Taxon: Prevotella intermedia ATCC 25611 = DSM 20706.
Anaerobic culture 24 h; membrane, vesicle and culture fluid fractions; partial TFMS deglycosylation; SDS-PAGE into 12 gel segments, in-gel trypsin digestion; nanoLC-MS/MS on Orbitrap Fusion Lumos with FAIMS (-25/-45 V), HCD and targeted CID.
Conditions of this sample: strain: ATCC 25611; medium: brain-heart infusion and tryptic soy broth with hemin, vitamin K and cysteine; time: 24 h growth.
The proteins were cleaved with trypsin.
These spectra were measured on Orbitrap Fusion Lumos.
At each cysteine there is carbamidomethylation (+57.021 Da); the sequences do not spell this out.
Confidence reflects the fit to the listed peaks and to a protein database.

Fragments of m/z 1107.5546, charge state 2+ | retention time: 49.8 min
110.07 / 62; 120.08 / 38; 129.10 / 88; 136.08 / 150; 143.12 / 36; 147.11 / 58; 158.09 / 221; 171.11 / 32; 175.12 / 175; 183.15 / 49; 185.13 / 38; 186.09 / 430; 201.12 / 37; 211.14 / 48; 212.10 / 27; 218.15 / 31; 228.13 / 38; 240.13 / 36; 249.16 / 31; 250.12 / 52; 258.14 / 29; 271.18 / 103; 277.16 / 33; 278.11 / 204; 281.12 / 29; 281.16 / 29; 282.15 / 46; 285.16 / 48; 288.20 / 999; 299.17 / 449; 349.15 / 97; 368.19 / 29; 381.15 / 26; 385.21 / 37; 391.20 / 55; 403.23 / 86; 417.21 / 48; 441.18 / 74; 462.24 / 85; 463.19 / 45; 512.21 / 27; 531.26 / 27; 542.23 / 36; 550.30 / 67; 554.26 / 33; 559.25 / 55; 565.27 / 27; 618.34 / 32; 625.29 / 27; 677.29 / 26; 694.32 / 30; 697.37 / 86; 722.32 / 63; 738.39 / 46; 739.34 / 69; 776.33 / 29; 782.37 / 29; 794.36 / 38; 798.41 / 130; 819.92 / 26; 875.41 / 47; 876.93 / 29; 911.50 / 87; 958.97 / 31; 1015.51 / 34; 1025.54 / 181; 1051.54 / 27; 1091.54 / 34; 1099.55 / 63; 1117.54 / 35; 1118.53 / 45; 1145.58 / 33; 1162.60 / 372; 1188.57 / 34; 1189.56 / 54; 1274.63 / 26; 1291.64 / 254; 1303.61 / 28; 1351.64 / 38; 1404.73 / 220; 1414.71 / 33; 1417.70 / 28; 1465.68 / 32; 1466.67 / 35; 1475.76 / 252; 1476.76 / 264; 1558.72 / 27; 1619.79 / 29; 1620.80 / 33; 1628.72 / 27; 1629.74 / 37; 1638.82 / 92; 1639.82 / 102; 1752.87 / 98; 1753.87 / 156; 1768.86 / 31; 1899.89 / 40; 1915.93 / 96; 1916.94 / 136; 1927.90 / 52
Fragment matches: 175.12 = y1 +R, 288.20 = y2 +I, 403.23 = y3 +D, 550.30 = y4 +F, 697.37 = y5 +F, 798.41 = y6 +T, 911.50 = y7 +L, 1025.54 = y8 +N, 1162.60 = y9 +H, 1291.64 = y10 +E, 1404.73 = y11 +L, 1475.76 = y12 +A, 738.39 = y12^2, 1638.82 = y13 +Y, 819.92 = y13^2, 1752.87 = y14 +N, 876.93 = y14^2, 1915.93 = y15 +Y, 186.09 = b2 +NA, 299.17 = b3 +I, 462.24 = b4 +Y, 739.34 = b6 +NY, 1189.56 = b10, 1303.61 = b11 +N, 1145.58 = y9-NH3, 281.16 = b3-H2O, 282.15 = b3-NH3, 559.25 = b5-NH3, 722.32 = b6-NH3, 158.09 = a2, 271.18 = a3, 185.13 = internal-AI, 228.13 = internal-NL, 249.16 = internal-IY-CO, 250.12 = internal-YN-CO, 277.16 = internal-IY, 278.11 = internal-YN, 349.15 = internal-NYA, 381.15 = internal-EHN, 391.20 = internal-IYN, 441.18 = internal-YNY, 512.21 = internal-YNYA, 110.07 = imm(H), 120.08 = imm(F), 136.08 = imm(Y), 1476.76 = y12 isotope, 1639.82 = y13 isotope, 1753.87 = y14 isotope, 1916.94 = y15 isotope
Interpretation: NAIYNYALEHNLTFFDIR
How sure: firm, 99%
Modified residues: none
Molecular formula: C103H148N26O29
Monoisotopic mass: 2213.0906 Da
Bonds covered: 16 of 17
Order not shown by the fragments: N1-A2